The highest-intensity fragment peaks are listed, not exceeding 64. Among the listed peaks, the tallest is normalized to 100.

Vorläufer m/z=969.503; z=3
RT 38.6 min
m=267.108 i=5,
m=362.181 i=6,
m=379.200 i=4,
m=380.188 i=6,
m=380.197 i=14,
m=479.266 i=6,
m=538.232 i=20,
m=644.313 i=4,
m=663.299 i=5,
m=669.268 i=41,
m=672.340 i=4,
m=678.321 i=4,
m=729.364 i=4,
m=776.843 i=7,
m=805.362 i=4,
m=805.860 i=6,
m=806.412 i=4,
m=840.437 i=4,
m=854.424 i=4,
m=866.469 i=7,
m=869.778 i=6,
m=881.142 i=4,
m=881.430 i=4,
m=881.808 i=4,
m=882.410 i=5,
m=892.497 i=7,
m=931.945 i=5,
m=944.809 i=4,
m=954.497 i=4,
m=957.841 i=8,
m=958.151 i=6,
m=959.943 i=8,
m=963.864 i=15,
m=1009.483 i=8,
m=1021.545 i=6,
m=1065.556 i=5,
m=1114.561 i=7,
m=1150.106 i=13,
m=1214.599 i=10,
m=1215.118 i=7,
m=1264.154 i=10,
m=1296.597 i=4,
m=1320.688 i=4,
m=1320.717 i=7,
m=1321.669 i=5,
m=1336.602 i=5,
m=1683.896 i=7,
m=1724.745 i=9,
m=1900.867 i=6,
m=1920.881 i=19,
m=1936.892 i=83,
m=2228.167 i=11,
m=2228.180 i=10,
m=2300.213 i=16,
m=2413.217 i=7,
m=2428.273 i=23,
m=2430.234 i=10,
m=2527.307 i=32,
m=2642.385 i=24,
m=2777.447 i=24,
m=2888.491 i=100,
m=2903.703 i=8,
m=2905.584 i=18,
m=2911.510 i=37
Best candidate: EHLVEATNTEVKVYRVGDEFVVSSAK, high, 90%
Formula: C128H204N34O43
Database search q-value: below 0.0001
Neutral mass: 2905.487 Da
Residues whose order the peaks leave open: T7-V11, K12-D18, E19-K26
Fragment assignments: 267.108 [b2]; 362.181 [b3-18]; 380.197 [b3]; 479.266 [b4]; 866.469 [y8]; 954.497 [b17-18^2]; 1114.561 [y20^2]; 1150.106 [y21^2]; 1214.599 [y22^2]; 1264.154 [y23^2]; 1320.688 [y24^2]; 1683.896 [y15]; 2228.167 [y20]; 2428.273 [y22]; 2527.307 [y23]; 2777.447 [y25]
Likely co-fragmented peptide: IVDGSGGGGGGNQLVMC(+57.02)GSSK [z=2] - 538.232 [y5]; 669.268 [y6]; 1009.483 [y9]; 1724.745 [y19]

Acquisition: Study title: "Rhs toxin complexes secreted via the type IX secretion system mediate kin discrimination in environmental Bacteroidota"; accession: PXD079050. Sample source (organism): Chryseobacterium nematophagum. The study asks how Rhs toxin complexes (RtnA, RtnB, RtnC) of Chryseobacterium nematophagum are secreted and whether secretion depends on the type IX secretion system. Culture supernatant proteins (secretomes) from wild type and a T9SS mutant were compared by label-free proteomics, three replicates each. Sample conditions: material: culture supernatant (secreted proteins); genotype: wild type; time: overnight culture; extract: TCA precipitation. Cleaved with trypsin. The mass spectrometer used for acquisition was timsTOF HT.